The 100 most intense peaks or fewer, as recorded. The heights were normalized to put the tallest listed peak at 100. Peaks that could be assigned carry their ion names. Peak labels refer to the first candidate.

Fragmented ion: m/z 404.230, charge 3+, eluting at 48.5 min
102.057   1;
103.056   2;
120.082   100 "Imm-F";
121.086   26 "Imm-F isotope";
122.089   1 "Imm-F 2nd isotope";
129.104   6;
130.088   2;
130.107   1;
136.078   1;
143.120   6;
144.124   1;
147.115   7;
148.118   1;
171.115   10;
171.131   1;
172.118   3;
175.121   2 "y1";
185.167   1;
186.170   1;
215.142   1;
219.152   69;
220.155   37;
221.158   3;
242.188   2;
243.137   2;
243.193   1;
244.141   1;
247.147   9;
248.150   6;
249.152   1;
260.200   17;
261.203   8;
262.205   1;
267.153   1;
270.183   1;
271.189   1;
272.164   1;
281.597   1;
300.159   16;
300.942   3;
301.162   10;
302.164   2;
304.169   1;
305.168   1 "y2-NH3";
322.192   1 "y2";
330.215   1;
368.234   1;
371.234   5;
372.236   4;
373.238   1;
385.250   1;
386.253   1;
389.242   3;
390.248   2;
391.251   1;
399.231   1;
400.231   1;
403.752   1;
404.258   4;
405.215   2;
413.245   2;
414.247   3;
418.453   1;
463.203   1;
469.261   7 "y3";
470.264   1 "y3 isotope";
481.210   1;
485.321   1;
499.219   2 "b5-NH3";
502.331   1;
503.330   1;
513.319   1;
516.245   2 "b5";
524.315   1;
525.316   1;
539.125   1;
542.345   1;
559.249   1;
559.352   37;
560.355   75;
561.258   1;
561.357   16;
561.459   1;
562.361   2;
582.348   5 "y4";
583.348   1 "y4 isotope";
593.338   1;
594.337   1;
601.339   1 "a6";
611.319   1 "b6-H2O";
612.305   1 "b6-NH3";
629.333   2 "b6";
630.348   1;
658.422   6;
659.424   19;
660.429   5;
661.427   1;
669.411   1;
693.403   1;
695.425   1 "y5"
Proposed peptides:
1. KGDSQILFFR | 0.99
Calculated mass: 1209.6506 Da; Intensity explained: 26%; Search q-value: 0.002; Neutral mass: 1209.668 Da; Residues whose order the peaks leave open: K1-Q5
Probable second peptide in the scan: FVGLELK, 2+, precursor 403.25. Ions: 147.12 is y1, 247.15 is b2, 260.20 is y2, 304.17 is b3, 389.24 is y3, 502.33 is y4, 559.35 is y5, 658.42 is y6

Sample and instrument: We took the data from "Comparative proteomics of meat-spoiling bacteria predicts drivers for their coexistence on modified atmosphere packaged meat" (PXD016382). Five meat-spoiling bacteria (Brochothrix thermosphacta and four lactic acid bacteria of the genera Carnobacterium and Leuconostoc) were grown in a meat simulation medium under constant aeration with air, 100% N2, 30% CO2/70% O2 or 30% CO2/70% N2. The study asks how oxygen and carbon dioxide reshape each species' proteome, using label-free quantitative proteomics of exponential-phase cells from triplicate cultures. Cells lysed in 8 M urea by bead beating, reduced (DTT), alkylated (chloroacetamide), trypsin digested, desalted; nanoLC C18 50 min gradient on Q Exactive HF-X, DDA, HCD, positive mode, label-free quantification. Sample conditions: material: bacterial cells; medium: meat simulation medium; time: exponential growth phase. Protease: trypsin. Fragmentation: HCD; instrument: Q Exactive HF-X.